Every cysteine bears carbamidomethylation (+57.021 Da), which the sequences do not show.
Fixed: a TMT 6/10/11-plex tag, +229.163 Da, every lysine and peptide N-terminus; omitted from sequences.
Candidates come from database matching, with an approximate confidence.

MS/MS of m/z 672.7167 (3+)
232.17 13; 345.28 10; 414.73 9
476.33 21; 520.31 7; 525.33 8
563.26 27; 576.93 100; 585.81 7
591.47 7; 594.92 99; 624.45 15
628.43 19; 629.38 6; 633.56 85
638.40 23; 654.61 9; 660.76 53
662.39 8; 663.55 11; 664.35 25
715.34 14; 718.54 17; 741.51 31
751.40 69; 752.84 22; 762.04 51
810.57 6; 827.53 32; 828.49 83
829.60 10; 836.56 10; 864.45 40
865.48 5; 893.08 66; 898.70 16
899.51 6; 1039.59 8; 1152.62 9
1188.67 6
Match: ALDVLSPNLISTSMLGR
Probability: 99%
Modifications: only the fixed ones; Chemical formula: C85[13C]4H155N22[15N]O27S; Precursor error: -0.3 ppm; Bonds covered: 11 of 16; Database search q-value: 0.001; Source protein: Ribonuclease H2 subunit A (RNASEH2A, O75792); Protein positions: 92-108; Species: Homo sapiens; Neutral mass: 2015.128 Da
Labelled peaks:
232.17 y(2)
345.28 y(3)
414.73 b(6)++
476.33 y(4)
520.31 b(8)++
563.26 y(5)
576.93 b(9)++
585.81 y(11)-H2O++
594.92 y(11)++
624.45 b(10)-H2O++
628.43 b(4)
633.56 b(10)++
638.40 y(12)++
664.35 y(6)
718.54 b(12)-H2O++
741.51 b(5)
751.40 y(7)
762.04 b(13)-H2O++
810.57 b(6)-H2O
827.53 b(14)-H2O++
828.49 b(6)
829.60 b(6) isotope
836.56 b(14)++
864.45 y(8)
865.48 y(8) isotope
893.08 b(15)++
1039.59 b(8)
1152.62 b(9)
1188.67 y(11)

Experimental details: The sample was sourced from Homo sapiens. The sample: fraction: 2. The protease here was trypsin. Spectra from Orbitrap Fusion Lumos, fragmentation method CID. Expect fragment mass errors of up to 0.5 m/z.